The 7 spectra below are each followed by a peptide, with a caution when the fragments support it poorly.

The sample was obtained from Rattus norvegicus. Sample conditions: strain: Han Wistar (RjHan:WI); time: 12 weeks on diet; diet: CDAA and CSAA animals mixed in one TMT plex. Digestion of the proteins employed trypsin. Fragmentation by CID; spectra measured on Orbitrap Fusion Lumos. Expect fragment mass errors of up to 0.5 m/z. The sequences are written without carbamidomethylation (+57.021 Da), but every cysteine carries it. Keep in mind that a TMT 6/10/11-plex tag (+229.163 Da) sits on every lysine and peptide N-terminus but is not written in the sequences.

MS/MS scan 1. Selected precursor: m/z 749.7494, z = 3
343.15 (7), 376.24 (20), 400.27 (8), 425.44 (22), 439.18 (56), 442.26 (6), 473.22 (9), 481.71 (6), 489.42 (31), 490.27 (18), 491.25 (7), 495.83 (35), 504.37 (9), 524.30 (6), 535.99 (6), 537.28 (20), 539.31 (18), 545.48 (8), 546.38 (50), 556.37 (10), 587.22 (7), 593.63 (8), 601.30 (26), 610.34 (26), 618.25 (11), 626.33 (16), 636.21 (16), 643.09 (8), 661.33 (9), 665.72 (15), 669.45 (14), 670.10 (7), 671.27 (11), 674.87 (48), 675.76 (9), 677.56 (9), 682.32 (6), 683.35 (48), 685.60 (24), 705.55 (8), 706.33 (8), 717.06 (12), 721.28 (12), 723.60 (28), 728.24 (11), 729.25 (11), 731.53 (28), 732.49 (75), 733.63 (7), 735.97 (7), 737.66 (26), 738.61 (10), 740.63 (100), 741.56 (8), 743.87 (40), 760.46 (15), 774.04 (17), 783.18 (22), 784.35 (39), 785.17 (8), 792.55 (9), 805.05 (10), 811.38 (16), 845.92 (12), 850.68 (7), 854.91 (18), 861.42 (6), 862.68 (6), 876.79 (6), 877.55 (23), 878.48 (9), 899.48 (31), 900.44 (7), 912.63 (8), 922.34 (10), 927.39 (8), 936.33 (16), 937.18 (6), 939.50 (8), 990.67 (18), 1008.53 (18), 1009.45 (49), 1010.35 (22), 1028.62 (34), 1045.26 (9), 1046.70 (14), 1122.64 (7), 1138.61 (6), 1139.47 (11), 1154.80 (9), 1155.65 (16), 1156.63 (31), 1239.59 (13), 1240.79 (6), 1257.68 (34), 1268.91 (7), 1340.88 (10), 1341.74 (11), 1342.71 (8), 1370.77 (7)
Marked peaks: y1+ 376.24, y2+ 539.31, y3+ 626.33, y4+ 683.35, y5+ 784.35, y6+ 899.48, y7+ 1028.62, y8+ 1156.63, y9+ 1257.68, y10+ 1370.77, b2+ 442.26, b3+ 556.37, b4+ 669.45, b5+ 740.63, b6+ 877.55, b6++ 439.18, b7+ 990.67, b7++ 495.83, b8++ 546.38, b9++ 610.34, b10++ 674.87, b11++ 732.49, b12++ 783.18, b13++ 811.38, b14++ 854.91, y8-H2O+ 1138.61, b12-H2O++ 774.04, b11-H2O++ or b5-NH3+ 723.60, parent-H2O+++ 743.87, b5+ M+1 741.56, y5+ M+1 785.17, b6+ M+1 878.48, y6+ M+1 900.44
Suggested sequence: VINIAHLTQEDTGSYK
Reliability: 99%
Modifications: only the fixed ones
Formula: C94[13C]8H165N23[15N]2O31
Calculated mass: 2246.2312 Da
Precursor error: -2.2 ppm
Source protein: Polymeric immunoglobulin receptor (Pigr, P15083)
Cleavage: one end was not made by the enzyme
Residues the ladder does not order: V1-I2

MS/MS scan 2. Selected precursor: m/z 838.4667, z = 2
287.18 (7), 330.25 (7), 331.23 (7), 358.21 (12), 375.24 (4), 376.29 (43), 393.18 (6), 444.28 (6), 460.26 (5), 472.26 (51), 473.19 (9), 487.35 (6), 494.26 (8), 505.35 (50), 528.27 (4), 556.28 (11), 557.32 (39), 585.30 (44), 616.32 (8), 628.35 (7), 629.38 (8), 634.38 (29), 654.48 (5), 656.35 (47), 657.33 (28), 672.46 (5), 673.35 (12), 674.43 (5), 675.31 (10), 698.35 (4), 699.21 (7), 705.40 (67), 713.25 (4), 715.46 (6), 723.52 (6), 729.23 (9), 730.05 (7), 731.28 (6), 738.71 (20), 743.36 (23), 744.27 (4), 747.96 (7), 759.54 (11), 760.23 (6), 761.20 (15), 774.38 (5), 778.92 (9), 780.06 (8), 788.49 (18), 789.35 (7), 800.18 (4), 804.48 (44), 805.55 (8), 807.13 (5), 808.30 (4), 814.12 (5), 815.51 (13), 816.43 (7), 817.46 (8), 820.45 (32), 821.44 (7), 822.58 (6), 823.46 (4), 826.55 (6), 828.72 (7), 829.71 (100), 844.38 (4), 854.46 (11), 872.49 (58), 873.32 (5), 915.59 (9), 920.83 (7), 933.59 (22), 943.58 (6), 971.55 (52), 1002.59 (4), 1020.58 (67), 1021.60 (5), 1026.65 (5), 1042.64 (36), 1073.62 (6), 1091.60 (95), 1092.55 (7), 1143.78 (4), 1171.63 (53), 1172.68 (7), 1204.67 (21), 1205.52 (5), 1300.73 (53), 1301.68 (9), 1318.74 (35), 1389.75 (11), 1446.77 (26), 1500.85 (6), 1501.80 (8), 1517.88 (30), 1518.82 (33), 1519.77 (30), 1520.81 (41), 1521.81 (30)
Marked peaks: y1+ 376.29, y2+ 505.35, y3+ 634.38, y4+ 705.40, y5+ 804.48, y6+ 933.59, y7+ 1020.58, y8+ 1091.60, y9+ 1204.67, y10+ 1318.74, y11+ 1389.75, b1+ 287.18, b2+ 358.21, b3+ 472.26, b4+ 585.30, b5+ 656.35, b6+ 743.36, b7+ 872.49, b8+ 971.55, b9+ 1042.64, b10+ 1171.63, b11+ 1300.73, y2-H2O+ 487.35, y3-H2O+ 616.32, y6-H2O+ 915.59, y7-H2O+ 1002.59, y8-H2O+ 1073.62, b7-H2O+ 854.46, a2+ 330.25, a3+ 444.28, a5+ 628.35, a6+ 715.46, a8+ 943.58, parent-H2O++ 829.71, b3+ M+1 473.19, b6+ M+1 744.27, y5+ M+1 805.55, b7+ M+1 873.32, y7+ M+1 1021.60, y8+ M+1 1092.55, b10+ M+1 1172.68, y9+ M+1 1205.52
Suggested sequence: GANIASEVAEEK
Reliability: 99%
Modifications: only the fixed ones
Formula: C66[13C]8H124N16[15N]2O25
Calculated mass: 1674.9194 Da
Precursor error: -0.3 ppm
Source protein: Glycerol-3-phosphate dehydrogenase [NAD(+)], cytoplasmic (Gpd1, O35077)
Cleavage: one end was not made by the enzyme
Residues the ladder does not order: none

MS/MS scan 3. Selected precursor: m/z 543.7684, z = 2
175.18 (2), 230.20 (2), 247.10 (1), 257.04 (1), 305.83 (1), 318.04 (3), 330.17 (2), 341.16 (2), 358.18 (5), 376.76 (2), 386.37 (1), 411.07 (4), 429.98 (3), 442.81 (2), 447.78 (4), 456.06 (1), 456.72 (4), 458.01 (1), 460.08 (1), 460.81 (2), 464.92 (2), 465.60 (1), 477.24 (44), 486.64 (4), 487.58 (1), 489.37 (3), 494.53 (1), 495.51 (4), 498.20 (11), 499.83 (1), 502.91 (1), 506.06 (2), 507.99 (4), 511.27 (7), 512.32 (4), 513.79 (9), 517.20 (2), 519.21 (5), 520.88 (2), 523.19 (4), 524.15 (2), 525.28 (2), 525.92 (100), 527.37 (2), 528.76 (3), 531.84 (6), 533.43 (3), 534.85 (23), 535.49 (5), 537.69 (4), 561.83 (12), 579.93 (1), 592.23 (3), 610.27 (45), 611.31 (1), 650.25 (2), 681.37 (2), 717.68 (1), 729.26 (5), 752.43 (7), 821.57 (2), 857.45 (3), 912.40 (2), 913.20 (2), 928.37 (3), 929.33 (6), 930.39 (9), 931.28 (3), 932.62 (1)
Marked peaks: y4+ 477.24, y6+ 729.26, b1+ 358.18, b3+ 610.27, b4+ 681.37, b5+ 752.43, y2-NH3+ 318.04, parent-H2O++ 534.85, b3+ M+1 611.31
Suggested sequence: QHDAACR
Reliability: 98%
Modifications: only the fixed ones
Formula: C40[13C]4H72N15[15N]O14S
Calculated mass: 1085.5239 Da
Precursor error: -1.5 ppm
Cleavage: one end was not made by the enzyme
Residues the ladder does not order: H2-D3, C6-R7

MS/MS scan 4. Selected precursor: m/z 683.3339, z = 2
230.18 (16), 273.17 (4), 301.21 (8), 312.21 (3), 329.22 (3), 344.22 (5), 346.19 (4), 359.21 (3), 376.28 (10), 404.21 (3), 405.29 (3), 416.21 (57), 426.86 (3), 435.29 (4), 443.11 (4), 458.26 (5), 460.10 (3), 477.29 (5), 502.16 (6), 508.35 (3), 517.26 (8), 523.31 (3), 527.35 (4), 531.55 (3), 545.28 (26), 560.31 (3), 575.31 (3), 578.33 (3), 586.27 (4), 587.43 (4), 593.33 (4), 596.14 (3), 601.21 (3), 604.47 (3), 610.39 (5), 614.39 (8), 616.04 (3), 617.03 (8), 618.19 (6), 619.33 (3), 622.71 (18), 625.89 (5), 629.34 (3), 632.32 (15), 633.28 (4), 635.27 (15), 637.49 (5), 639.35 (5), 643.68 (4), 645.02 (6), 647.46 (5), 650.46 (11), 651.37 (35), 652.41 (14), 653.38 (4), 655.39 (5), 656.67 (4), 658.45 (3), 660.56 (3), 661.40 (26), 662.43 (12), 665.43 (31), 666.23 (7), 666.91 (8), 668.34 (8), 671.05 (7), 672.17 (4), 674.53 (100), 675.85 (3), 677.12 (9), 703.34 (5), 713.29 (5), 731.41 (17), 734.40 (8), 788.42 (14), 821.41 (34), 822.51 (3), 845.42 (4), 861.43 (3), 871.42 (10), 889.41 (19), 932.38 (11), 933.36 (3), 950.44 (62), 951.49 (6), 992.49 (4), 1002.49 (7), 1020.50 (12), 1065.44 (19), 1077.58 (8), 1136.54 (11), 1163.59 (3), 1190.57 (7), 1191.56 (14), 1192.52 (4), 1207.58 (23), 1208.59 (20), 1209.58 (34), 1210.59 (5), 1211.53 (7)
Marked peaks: y3+ 346.19, y4+ 477.29, y5+ 578.33, y6+ 635.27, y7+ 734.40, y8+ 821.41, y9+ 950.44, y10+ 1065.44, b1+ 301.21, b2+ 416.21, b3+ 545.28, b4+ 632.32, b5+ 731.41, b6+ 788.42, b7+ 889.41, b8+ 1020.50, b9+ 1077.58, b10+ 1191.56, y5-H2O+ 560.31, y9-H2O+ 932.38, b3-H2O+ 527.35, b4-H2O+ 614.39, b5-H2O+ 713.29, b7-H2O+ 871.42, b8-H2O+ 1002.49, a1+ 273.17, a3+ 517.26, a5+ 703.34, a7+ 861.43, a8+ 992.49, a10+ 1163.59, parent-H2O++ 674.53, b4+ M+1 633.28, y8+ M+1 822.51, y9+ M+1 951.49, b10+ M+1 1192.52
Suggested sequence: ADESVGTMGNR
Reliability: 99%
Modifications: only the fixed ones
Formula: C51[13C]4H93N16[15N]O21S
Calculated mass: 1364.6557 Da
Precursor error: -1.8 ppm
Source protein: Fructose-bisphosphate aldolase B (Aldob, P00884)
Cleavage: one end was not made by the enzyme
Residues the ladder does not order: none

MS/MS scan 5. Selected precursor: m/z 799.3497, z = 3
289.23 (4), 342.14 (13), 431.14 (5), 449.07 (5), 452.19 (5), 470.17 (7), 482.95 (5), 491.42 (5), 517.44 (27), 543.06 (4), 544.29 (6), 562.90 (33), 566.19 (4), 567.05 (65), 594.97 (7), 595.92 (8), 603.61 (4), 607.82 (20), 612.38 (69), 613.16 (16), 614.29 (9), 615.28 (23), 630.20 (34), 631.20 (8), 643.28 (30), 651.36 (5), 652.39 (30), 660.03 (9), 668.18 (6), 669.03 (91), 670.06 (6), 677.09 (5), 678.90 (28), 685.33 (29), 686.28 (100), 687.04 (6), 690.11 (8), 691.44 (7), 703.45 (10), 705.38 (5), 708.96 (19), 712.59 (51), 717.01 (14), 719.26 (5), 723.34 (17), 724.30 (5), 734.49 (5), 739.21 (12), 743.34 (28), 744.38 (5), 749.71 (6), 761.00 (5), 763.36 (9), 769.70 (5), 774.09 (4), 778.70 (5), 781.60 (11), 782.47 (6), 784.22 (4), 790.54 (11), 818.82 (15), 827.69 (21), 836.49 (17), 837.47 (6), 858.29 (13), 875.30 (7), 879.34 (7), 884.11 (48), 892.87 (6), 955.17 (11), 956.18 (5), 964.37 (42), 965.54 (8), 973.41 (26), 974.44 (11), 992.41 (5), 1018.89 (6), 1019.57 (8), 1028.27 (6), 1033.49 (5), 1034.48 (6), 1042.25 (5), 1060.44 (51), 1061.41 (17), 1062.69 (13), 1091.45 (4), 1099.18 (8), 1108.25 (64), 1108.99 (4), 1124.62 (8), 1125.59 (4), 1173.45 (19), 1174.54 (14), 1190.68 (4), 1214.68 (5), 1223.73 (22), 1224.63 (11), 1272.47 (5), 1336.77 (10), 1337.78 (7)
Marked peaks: y2+ 342.14, y3+ 470.17, y4+ 630.20, y5+ 743.34, y6+ 858.29, y7+ 973.41, y8+ 1060.44, y9+ 1173.45, y10+ 1272.47, b5+ 723.34, b6+ 836.49, b8+ 1124.62, b8++ 562.90, b9+ 1223.73, b9++ 612.38, b10+ 1336.77, b10++ 669.03, b11++ 712.59, b13++ 827.69, b14++ 884.11, b15++ 964.37, b17++ 1108.25, y3-H2O+ 452.19, b5-H2O+ 705.38, b10-H2O++ 660.03, b11-H2O++ 703.45, b15-H2O++ 955.17, y4+ M+1 631.20, b5+ M+1 724.30, y5+ M+1 744.38, b6+ M+1 837.47, y7+ M+1 974.44, y8+ M+1 1061.41, b8+ M+1 1125.59, y9+ M+1 1174.54, b9+ M+1 1224.63, b10+ M+1 1337.78
Suggested sequence: DGTGYLQCVLSDDLCQCY
Reliability: 99%
Modifications: only the fixed ones
Formula: C97[13C]4H155N24[15N]O36S3
Calculated mass: 2395.0333 Da
Precursor error: -2.5 ppm
Cleavage: one end was not made by the enzyme
Residues the ladder does not order: D1-Y5, Q7-C8

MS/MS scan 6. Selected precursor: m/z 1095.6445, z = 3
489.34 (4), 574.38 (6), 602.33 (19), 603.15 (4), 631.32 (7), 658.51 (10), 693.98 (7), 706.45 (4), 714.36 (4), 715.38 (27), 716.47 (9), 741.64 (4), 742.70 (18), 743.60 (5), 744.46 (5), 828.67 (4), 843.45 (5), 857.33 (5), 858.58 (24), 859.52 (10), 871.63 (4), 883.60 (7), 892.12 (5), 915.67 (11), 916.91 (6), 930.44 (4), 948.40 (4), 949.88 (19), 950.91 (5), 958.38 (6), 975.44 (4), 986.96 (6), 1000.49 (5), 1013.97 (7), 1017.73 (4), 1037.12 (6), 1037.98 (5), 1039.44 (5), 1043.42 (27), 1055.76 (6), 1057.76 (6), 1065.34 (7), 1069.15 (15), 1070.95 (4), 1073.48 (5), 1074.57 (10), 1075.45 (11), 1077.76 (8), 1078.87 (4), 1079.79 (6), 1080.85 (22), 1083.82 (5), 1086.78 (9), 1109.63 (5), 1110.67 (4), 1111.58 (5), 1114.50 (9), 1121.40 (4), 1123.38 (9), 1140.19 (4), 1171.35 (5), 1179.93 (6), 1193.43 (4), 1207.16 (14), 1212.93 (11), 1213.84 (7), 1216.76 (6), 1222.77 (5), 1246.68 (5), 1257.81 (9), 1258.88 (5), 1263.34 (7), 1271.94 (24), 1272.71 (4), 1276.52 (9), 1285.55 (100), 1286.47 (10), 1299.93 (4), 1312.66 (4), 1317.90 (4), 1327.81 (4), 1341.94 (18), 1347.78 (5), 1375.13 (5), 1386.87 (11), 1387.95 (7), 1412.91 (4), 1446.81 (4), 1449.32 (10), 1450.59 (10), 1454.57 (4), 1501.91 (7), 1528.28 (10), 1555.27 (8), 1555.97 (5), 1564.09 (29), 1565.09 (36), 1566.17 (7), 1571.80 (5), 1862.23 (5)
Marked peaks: y4+ 742.70, y5+ 871.63, y6+ 1057.76, y8+ 1257.81, y9+ 1386.87, y10+ 1501.91, y12+++ 658.51, y14++ 1079.79, y15++ 1123.38, y16++ 1179.93, y18++ 1285.55, y19++ 1341.94, y21++ 1449.32, b3+ 489.34, b4+ 602.33, b5+ 715.38, b11+ 1312.66, b13++ 892.12, b14++ 949.88, b18++ 1207.16, b19++ 1271.94, b20++ 1450.59, y18-H2O++ 1276.52, b9-NH3+ 1109.63, b17++ or y15-H2O++ 1114.50, b4+ M+1 603.15, b5+ M+1 716.47, y4+ M+1 743.60, y8+ M+1 1258.88, y9+ M+1 1387.95
Suggested sequence: GTTLIPNLSSVLKDETVWEKPLR with an M+1 precursor
Reliability: 99%
Modifications: only the fixed ones
Formula: C141[13C]12H254N33[15N]3O42
Calculated mass: 3282.9160 Da
Residues the ladder does not order: G1-T2, P6-N7, S10-V11, L12-K13, T16-V17, P21-R23

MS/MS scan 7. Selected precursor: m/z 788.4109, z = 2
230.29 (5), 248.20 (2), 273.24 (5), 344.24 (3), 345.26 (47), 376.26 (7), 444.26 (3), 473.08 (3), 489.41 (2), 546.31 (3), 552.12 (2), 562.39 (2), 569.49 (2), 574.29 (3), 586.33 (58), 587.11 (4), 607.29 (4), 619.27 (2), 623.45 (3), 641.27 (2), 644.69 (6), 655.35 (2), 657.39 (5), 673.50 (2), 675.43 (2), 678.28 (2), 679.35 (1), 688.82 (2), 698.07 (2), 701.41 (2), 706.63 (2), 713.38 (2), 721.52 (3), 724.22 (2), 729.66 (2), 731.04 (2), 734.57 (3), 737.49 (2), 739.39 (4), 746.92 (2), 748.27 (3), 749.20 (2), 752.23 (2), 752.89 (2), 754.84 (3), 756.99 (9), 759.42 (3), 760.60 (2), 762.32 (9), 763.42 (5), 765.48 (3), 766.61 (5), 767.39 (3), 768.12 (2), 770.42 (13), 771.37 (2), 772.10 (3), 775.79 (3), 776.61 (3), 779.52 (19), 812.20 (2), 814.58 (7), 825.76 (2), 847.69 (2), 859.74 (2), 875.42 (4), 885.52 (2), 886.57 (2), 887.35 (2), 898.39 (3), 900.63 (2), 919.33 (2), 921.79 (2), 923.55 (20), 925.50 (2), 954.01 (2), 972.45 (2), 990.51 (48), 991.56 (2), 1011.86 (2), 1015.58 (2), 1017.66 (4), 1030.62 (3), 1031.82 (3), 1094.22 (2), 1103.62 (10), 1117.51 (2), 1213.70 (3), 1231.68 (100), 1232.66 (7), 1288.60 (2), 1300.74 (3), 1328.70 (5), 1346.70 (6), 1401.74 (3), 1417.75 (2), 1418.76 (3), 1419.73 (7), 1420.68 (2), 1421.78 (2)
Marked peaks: y5+ 586.33, y6+ 701.41, y7+ 814.58, y9+ 1030.62, y12+ 1231.68, b4+ 546.31, b6+ 762.32, b7+ 875.42, b8+ 990.51, b9+ 1103.62, b11+ 1288.60, b12+ 1401.74, y8-H2O+ 925.50, b8-H2O+ 972.45, y3+ or b1+ 345.26, parent-H2O++ 779.52, b6+ M+1 763.42, b8+ M+1 991.56, y12+ M+1 1232.66
Suggested sequence: N[Deamidated]GGSSELDLQGIR
Reliability: 70%